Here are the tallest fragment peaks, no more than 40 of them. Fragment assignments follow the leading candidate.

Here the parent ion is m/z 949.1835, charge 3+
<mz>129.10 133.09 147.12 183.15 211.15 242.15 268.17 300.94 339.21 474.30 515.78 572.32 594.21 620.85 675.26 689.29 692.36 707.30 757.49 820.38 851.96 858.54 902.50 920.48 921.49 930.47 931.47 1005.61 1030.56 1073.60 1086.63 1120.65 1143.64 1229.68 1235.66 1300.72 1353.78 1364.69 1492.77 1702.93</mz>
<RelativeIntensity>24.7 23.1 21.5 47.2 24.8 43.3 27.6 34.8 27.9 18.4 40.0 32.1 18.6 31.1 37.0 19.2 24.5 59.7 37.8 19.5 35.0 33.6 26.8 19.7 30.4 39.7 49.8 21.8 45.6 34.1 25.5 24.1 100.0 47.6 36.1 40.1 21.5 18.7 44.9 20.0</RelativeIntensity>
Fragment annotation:
ion	m/z
y(1)-H2O	129.10
y(1)	147.12
internal-PI-CO	183.15
internal-PI	211.15
b(2)	242.15
internal-PIG	268.17
internal-PIQ	339.21
y(4)	474.30
b(9) 2+	515.78
b(10) 2+	572.32
b(11) 2+	620.85
b(6)	692.36
y(7)	757.49
y(16) 2+	851.96
y(8)	858.54
b(8)	902.50
y(9)	1005.61
b(9)	1030.56
y(10)	1120.65
b(10)	1143.64
y(11)	1235.66
b(12)	1353.78
y(12)	1364.69
y(14)	1492.77
y(16)	1702.93
Proposed peptide: LQANAH(+57.02)PIQLPIGAEDDFTGIIDLVK (70%)

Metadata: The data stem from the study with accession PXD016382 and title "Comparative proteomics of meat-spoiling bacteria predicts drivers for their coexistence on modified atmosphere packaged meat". Sample details: material: bacterial cells; medium: meat simulation medium; time: exponential growth phase. Proteins were digested with trypsin. The fragmentation method was HCD, and the measurements were made on Q Exactive HF-X.